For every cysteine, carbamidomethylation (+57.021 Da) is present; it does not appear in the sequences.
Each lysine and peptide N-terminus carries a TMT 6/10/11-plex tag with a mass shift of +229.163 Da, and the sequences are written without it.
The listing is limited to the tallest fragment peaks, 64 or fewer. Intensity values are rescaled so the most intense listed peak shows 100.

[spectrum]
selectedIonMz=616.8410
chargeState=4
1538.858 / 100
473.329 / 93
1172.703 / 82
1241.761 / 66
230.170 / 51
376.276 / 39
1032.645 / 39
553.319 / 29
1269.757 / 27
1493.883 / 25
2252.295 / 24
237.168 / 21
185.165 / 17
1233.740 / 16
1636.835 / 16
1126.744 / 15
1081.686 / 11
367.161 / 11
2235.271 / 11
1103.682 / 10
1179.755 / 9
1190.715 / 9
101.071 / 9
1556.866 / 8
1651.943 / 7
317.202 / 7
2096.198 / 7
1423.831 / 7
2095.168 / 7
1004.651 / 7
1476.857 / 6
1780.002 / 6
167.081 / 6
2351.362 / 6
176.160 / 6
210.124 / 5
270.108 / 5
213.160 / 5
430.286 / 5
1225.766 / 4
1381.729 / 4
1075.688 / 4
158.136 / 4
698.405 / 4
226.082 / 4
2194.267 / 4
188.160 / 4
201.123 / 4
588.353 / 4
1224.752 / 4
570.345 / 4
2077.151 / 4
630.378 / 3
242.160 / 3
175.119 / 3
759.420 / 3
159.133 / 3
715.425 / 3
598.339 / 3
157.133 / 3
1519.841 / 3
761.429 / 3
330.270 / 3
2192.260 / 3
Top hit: SISASKAS(+79.97)PPGDLQNPK
Probability: 0.99
Theoretical neutral mass: 2463.3343 Da
Matched intensity: 61%
Bond coverage: 9 of 16
Protein: DNA fragmentation factor subunit alpha (DFFA, O00273)
Residues: 308-324
Observed mass: 2463.335 Da
Order not fixed by the main ion series: S3-A4, S5-K6, S8-D12, Q14-N15
Ions assigned: b12-H3PO4 (1538.858), y2 (473.329), b8-H3PO4 (1172.703), whole tag (230.170), y1 (376.276), b6 (1032.645), b9-H3PO4 (1269.757), y2^2+ (237.168), b12 (1636.835), int PPGD (367.161), b7 (1103.682), immonium Q (101.071), b13-H3PO4 (1651.943), b1 (317.202), b11-H3PO4 (1423.831), a6 (1004.651), b14-H3PO4 (1780.002), int PGD (270.108), b2 (430.286), a7 (1075.688), y4-NH3 (698.405), int IS (201.123), b4 (588.353), b4-H2O (570.345), y4 (715.425)

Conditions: The sample under study is from Homo sapiens. Experimental condition: strain: SPC2 induced pluripotent stem cell line; material: iPSC-derived alveolar epithelial type 2 cells; time: day 113 of differentiation; medium: CK+DCI medium, 3D Matrigel alveolospheres. Enzymatic digestion was performed using trypsin. Note that the instrument was Q Exactive HF-X. The software merged each recognised isotope cluster into one peak at charge 1.